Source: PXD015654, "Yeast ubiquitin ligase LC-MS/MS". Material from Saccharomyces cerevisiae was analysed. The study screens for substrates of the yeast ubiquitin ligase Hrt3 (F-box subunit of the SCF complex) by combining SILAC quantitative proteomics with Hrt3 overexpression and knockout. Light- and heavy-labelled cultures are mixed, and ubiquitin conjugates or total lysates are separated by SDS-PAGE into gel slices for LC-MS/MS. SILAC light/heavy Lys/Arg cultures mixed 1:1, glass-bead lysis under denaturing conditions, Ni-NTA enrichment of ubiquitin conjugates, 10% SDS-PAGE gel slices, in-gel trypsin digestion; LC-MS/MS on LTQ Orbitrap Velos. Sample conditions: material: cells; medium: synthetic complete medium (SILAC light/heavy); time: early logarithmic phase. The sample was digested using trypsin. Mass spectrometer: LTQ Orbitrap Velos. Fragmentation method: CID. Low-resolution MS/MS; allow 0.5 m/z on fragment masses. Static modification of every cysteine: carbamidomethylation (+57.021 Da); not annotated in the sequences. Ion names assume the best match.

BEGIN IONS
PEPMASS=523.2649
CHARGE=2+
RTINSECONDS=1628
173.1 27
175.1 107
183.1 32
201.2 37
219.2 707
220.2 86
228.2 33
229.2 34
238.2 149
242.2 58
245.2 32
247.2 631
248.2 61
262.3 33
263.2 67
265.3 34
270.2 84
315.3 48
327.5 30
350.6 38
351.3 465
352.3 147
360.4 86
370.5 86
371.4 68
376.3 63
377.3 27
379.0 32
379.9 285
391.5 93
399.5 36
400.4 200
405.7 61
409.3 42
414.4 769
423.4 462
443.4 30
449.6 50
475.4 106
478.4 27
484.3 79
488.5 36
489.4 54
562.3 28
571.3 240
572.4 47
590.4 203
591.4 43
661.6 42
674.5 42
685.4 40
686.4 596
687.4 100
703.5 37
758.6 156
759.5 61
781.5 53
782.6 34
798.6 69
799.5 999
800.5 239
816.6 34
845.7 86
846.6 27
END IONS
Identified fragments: y(2)+ = 242.2, y(3)+ = 370.5, y(4)+ = 484.3, y(5)+ = 571.3, y(6)+ = 686.4, y(7)+ = 799.5, y(7)++ = 400.4, b(2)+ = 247.2, b(3)+ = 360.4, b(4)+ = 475.4, b(5)+ = 562.3, y(7)-H2O+ = 781.5, y(7)-H2O++ = 391.5, b(2)-H2O+ = 229.2, a(2)+ = 219.2, y(5)+ 13C = 572.4, y(6)+ 13C = 687.4, y(7)-H2O+ 13C = 782.6, y(7)+ 13C = 800.5
Sequence: FVIDSNQGR[Label:13C(6)15N(4)] (90%)
Modifications: a heavy SILAC label on R9
Formula: C38[13C]6H70N10[15N]4O15
Monoisotopic mass: 1044.5228 Da
Precursor error: -7.2 ppm
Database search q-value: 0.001
Neutral mass: 1044.515 Da
Order not fixed by the main ion series: F1-V2, G8-R9